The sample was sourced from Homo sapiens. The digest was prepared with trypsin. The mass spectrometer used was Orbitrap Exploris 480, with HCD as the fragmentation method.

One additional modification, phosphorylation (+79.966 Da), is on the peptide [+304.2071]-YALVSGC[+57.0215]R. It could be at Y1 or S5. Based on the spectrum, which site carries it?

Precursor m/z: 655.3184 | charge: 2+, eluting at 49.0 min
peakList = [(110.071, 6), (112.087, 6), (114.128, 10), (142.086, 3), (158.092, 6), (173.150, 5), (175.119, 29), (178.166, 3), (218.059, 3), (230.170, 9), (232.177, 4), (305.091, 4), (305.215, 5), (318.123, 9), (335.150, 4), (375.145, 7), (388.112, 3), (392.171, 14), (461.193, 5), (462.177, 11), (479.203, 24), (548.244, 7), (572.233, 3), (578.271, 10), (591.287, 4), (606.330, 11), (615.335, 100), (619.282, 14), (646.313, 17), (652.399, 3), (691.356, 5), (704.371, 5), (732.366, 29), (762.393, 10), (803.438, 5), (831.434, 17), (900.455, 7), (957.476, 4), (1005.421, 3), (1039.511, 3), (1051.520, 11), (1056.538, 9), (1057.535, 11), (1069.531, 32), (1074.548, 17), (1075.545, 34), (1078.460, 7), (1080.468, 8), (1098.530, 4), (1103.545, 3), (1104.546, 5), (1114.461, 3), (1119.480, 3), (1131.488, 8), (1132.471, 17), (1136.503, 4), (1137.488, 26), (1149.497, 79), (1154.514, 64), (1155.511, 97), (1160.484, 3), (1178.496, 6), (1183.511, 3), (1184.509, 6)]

Fits Y1, not S5: y4 at 479.203, b3 at 732.366 and b4 at 831.434. The modification is on Y1: [+304.2071]-Y[+79.9663]ALVSGC[+57.0215]R.

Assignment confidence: very high
Marked peaks: 112.087 is immonium R-NH3; 158.092 is y1-NH3; 175.119 is y1; 305.091 is internal SGC[+57.0215]; 305.215 is intact tag; 318.123 is y2-NH3; 335.150 is y2; 375.145 is y3-NH3; 392.171 is y3; 461.193 is y4-H2O; 462.177 is y4-NH3; 479.203 is y4; 548.244 is b1; 578.271 is y5; 591.287 is a2; 606.330 is prec-H3PO4^2; 619.282 is b2; 646.313 is prec-H2O^2; 691.356 is y6; 704.371 is a3; 732.366 is b3; 762.393 is y7; 803.438 is a4; 831.434 is b4; 900.455 is b5-H2O; 957.476 is b6-H2O